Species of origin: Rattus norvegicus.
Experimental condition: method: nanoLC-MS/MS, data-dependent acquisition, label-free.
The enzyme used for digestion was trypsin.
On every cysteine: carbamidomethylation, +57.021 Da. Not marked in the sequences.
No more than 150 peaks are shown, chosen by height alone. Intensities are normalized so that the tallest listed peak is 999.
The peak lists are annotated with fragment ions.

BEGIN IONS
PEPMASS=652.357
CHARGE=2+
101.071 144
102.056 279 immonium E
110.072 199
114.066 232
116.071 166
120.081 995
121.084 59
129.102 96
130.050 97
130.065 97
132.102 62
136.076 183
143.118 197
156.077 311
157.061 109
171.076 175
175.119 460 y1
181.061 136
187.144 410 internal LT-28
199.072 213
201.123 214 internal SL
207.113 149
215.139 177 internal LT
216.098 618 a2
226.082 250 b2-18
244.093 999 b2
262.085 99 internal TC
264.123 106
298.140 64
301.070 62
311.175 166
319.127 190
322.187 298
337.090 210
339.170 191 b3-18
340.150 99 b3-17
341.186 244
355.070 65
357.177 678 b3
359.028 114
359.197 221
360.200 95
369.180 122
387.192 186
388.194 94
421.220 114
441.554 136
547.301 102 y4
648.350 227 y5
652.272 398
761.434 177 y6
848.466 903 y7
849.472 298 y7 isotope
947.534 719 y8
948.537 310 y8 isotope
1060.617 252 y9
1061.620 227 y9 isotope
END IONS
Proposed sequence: NELVSLTCLVR (0.99)
Mods: only the fixed ones; Elemental formula: C55H98N16O18S; Theoretical neutral mass: 1302.6966 Da; Share of listed intensity explained: 54%; Precursor neutral mass: 1302.699 Da; Order not fixed by the main ion series: N1-E2, C8-V10